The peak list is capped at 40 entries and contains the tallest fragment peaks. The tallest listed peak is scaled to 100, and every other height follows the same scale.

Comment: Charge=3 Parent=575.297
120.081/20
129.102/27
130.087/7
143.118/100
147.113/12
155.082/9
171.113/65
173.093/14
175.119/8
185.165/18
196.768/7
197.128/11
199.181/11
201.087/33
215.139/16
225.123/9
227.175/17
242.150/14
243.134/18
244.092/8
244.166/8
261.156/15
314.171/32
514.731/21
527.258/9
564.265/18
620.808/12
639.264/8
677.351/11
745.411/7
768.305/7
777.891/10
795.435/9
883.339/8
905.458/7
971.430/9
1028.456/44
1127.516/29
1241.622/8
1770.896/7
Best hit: GLAELLVGGSHYHENK
Chance of being right: 99%
Other candidates: nothing close
Share of listed intensity explained: 79%
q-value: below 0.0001
Source protein: VWFA domain-containing protein (col6a1, A0A8P4GLQ6)
Protein positions: 132-147
Measured neutral mass: 1722.869 Da
Residues the ladder does not order: G1-L2, G9-Y12, H13-E14
Explained peaks: 129.102 is y1-H2O, 130.087 is y1-NH3, 143.118 is a2, 147.113 is y1, 171.113 is b2, 173.093 is int. AE-CO, 199.181 is int. LL-CO, 201.087 is int. AE, 215.139 is int. EL-CO, 225.123 is int. EL-H2O, 227.175 is int. LL, 242.150 is b3, 243.134 is int. EL, 244.092 is int. EN, 261.156 is y2, 314.171 is int. LAE, 514.731 is y9 2+, 527.258 is y4, 564.265 is y10 2+, 620.808 is y11 2+, 677.351 is y12 2+, 971.430 is y8, 1028.456 is y9, 1127.516 is y10

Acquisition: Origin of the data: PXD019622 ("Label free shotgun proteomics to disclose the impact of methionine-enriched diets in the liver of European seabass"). Source species: Dicentrarchus labrax. Recorded for this sample: material: liver; time: 85 days of feeding. Cleaved with trypsin. The instrument in this experiment was Q Exactive.